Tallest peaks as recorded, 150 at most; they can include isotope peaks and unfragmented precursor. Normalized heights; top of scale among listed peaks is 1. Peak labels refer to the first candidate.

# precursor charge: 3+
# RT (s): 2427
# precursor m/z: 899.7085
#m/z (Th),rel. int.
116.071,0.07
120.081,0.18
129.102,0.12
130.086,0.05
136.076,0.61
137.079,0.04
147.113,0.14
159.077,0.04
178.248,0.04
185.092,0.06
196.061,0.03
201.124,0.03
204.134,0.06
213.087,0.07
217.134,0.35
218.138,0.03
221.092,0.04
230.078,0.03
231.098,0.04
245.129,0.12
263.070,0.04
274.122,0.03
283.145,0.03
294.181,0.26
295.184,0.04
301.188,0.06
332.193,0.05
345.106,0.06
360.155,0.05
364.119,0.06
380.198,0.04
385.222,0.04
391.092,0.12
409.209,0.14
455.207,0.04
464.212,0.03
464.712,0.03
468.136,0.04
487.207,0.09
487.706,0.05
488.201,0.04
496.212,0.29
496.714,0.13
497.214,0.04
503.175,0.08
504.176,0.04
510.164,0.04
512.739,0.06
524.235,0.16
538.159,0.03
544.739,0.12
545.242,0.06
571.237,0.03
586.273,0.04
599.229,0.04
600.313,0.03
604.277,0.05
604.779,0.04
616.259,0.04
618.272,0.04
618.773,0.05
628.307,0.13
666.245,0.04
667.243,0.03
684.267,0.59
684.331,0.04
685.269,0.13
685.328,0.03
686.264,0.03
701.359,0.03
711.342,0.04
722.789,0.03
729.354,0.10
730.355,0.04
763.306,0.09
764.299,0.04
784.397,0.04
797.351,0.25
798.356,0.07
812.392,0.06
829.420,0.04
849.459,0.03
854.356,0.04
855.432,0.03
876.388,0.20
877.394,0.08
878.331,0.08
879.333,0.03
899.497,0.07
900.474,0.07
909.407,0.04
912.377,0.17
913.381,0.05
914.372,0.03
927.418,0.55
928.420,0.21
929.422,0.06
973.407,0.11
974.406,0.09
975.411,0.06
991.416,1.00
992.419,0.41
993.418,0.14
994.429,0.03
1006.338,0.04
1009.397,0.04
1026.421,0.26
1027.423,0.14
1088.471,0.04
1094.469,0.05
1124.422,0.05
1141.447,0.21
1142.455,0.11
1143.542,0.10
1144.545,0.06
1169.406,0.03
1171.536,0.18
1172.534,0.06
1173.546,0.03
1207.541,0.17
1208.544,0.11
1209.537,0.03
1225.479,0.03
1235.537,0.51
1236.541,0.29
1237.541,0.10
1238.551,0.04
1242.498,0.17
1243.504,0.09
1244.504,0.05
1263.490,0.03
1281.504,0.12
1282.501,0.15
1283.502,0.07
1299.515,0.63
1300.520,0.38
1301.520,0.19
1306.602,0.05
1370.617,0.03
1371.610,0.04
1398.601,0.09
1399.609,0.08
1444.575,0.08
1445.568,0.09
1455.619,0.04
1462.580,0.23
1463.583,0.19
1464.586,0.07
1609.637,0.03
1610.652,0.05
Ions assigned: 147.113 (y1), 294.181 (y2), 409.209 (y3), 524.235 (y4), 684.267 (y5), 797.351 (y6), 912.377 (y7), 1026.421 (y8), 1141.447 (y9), 1242.498 (y10), 1299.515 (y11), 1462.580 (y12), 1609.637 (y13), 385.222 (b3), 628.307 (b5), 729.354 (b6), 876.388 (b7), 991.416 (b8), 496.212 (b8++), 1088.471 (b9), 544.739 (b9++), 1235.537 (b10), 618.272 (b10++), 1398.601 (b11), 1455.619 (b12), 129.102 (y1-H2O), 130.086 (y1-NH3), 1009.397 (y8-NH3), 1124.422 (y9-NH3), 1225.479 (y10-NH3), 1281.504 (y11-H2O), 1282.501 (y11-NH3), 1444.575 (y12-H2O), 722.789 (y12-H2O++), 711.342 (b6-H2O), 812.392 (b7-CH4SO), 927.418 (b8-CH4SO), 973.407 (b8-H2O), 487.207 (b8-H2O++), 1171.536 (b10-CH4SO), 201.124 (a2), 600.313 (a5), 701.359 (a6), 1207.541 (a10), 159.077 (internal GT), 185.092 (internal DP-CO), 213.087 (internal DP), 217.134 (internal PF-CO), 221.092 (internal YG), 230.078 (internal S(+27.99)N), 231.098 (internal ET), 245.129 (internal PF), 263.070 (internal M(+15.99)D), 274.122 (internal IC(+57.02)), 345.106 (internal S(+27.99)ND), 360.155 (internal DPF), 364.119 (internal TM(+15.99)D), 391.092 (internal C(+57.02)DD), 504.176 (internal DIC(+57.02)D), 538.159 (internal C(+57.02)DDF), 120.081 (immonium F), 136.076 (immonium Y), 137.079 (immonium Y 13C), 218.138 (internal PF-CO 13C), 295.184 (y2 13C), 487.706 (b8-H2O++ 13C), 496.714 (b8++ 13C), 497.214 (b8++ 13C2), 545.242 (b9++ 13C), 618.773 (b10++ 13C), 685.269 (y5 13C), 730.355 (b6 13C), 798.356 (y6 13C), 877.394 (b7 13C), 913.381 (y7 13C), 928.420 (b8-CH4SO 13C), 929.422 (b8-CH4SO 13C2), 974.406 (b8-H2O 13C), 975.411 (b8-H2O 13C2), 992.419 (b8 13C), 993.418 (b8 13C2), 994.429 (b8 13C3), 1027.423 (y8 13C), 1142.455 (y9 13C), 1172.534 (b10-CH4SO 13C), 1173.546 (b10-CH4SO 13C2), 1208.544 (a10 13C), 1209.537 (a10 13C2), 1236.541 (b10 13C), 1237.541 (b10 13C2), 1238.551 (b10 13C3), 1243.504 (y10 13C), 1244.504 (y10 13C2), 1283.502 (y11-NH3 13C), 1300.520 (y11 13C), 1301.520 (y11 13C2), 1399.609 (b11 13C), 1445.568 (y12-H2O 13C), 1463.583 (y12 13C), 1464.586 (y12 13C2), 1610.652 (y13 13C)
Putative peptide: IDRNETM(+15.99)DPFYGTS(+27.99)NDIC(+57.02)DDFK
Chance of being right: 0.90
Precursor error: +1.1 ppm | Bonds covered: 18 of 21 | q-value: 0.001 | Neutral mass: 2696.104 Da

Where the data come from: Biological source: Prevotella intermedia ATCC 25611 = DSM 20706. Sample details: strain: ATCC 25611. Proteolysis was carried out with trypsin. What were the spectra measured on? Orbitrap Fusion Lumos.